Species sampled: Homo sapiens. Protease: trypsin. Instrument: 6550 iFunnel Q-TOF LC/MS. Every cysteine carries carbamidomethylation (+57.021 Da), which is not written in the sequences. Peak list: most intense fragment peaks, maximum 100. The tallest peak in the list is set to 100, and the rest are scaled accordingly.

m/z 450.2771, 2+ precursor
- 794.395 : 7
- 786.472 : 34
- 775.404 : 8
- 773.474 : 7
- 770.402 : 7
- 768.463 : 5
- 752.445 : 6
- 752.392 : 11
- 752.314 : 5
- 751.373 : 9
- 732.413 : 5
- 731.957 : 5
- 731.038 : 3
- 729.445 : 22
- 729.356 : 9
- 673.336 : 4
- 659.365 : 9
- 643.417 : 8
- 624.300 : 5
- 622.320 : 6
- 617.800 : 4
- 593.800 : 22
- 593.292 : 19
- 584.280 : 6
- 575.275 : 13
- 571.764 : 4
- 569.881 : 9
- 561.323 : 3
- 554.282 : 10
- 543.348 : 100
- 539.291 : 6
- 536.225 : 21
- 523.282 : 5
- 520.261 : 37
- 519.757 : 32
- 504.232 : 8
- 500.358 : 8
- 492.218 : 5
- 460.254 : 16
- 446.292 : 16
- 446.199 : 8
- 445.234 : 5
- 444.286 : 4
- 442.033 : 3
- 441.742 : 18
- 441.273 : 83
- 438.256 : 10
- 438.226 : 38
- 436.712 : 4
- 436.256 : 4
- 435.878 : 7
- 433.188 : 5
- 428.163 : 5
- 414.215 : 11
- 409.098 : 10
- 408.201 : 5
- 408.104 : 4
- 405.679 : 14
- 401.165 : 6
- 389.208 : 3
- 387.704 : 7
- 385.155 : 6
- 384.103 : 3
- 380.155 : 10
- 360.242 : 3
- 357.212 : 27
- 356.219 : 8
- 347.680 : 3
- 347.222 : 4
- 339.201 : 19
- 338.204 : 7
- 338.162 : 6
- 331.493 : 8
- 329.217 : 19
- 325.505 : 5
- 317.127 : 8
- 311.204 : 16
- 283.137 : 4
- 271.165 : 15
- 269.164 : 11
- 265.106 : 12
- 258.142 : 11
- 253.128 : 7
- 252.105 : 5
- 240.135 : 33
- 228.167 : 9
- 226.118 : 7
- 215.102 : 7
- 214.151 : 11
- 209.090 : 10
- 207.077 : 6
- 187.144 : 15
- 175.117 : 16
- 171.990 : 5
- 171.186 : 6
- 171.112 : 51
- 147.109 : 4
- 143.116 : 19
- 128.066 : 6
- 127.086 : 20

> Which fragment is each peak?
147.11 y1 +K; 347.22 y3 +TV; 446.29 y4 +V; 543.35 y5 +P; 729.45 y7 +SV; 786.47 y8 +G; 171.11 b2 +LG; 258.14 b3 +S; 357.21 b4 +V; 228.17 y2-H2O; 329.22 y3-H2O; 356.22 y7-H2O^2; 768.46 y8-H2O; 240.14 b3-H2O; 339.20 b4-H2O; 436.26 b5-H2O; 143.12 a2; 441.27 precursor-H2O^2

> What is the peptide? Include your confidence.
LGSVPVTVK
Confidence: 0.90

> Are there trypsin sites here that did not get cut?
No missed sites.